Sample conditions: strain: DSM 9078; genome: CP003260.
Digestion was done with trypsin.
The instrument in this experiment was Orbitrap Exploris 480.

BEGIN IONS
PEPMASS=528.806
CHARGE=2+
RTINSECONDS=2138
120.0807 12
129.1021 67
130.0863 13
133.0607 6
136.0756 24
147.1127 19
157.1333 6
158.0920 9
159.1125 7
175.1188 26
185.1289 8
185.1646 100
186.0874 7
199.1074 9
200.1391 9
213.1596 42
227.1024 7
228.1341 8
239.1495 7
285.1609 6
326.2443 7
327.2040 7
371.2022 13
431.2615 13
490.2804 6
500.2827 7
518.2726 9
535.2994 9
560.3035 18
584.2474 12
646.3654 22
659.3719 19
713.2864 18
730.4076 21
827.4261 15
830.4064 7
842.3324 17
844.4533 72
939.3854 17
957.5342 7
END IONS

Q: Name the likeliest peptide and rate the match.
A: VINAVENGLK
Assignment confidence: 99%

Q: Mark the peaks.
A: {"147.1127": "y1", "431.2615": "y4", "560.3035": "y5", "659.3719": "y6", "730.4076": "y7", "844.4533": "y8", "957.5342": "y9", "213.1596": "b2", "327.2040": "b3", "129.1021": "y1-H2O", "130.0863": "y1-NH3", "827.4261": "y8-NH3", "185.1646": "a2", "158.0920": "internal NA-CO", "186.0874": "internal NA", "200.1391": "internal IN-CO", "228.1341": "internal IN"}

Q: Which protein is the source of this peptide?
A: EDD domain protein, DegV family (Ferpe_0646, H9UB82), residues 129 to 138.

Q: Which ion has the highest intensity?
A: The annotation at m/z 185.1646 is a2, which stands for the first 2 residues (VI), charge 1+, minus CO.